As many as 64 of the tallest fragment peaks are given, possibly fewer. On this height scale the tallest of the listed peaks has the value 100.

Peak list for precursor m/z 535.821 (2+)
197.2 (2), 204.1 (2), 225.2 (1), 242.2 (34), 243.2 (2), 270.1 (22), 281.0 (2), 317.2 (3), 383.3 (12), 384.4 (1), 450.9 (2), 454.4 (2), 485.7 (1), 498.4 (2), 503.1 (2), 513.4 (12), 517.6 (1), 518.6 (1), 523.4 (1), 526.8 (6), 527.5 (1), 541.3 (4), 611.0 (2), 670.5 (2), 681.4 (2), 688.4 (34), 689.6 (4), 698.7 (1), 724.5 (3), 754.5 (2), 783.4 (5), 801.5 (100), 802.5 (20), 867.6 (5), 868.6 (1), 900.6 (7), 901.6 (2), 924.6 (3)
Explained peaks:
m/z 317.2: y3+ +LGK
m/z 454.4: y4+ +H
m/z 541.3: y5+ +S
m/z 688.4: y6+ +F
m/z 801.5: y7+ +L
m/z 900.6: y8+ +V
m/z 270.1: b2+ +(+57.02)-IV
m/z 383.3: b3+ +L
m/z 754.5: b6+ +FSH
m/z 867.6: b7+ +L
m/z 924.6: b8+ +G
m/z 783.4: y7-H2O+
m/z 513.4: b4-NH3+
m/z 242.2: a2+
m/z 526.8: prec-H2O++
m/z 384.4: b3+ iso1
m/z 689.6: y6+ iso1
m/z 802.5: y7+ iso1
m/z 868.6: b7+ iso1
m/z 901.6: y8+ iso1
Candidate sequences:
- (+57.02)-IVLFSHLGK [80%]
Observed mass: 1069.627 Da

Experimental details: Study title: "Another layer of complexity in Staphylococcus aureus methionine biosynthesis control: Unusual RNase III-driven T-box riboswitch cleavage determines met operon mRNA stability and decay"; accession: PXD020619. The sample is from Staphylococcus aureus subsp. aureus str. Newman. Sample conditions: strain: Newman; material: cells; medium: chemically defined medium without methionine; treatment: methionine addition after methionine deprivation; dose: 10 mM methionine; time: 60 min after methionine addition; method: Orbitrap Elite, label-free. Proteins were proteolysed with trypsin. Fragmentation type: CID. Fragment tolerance: 0.5 m/z.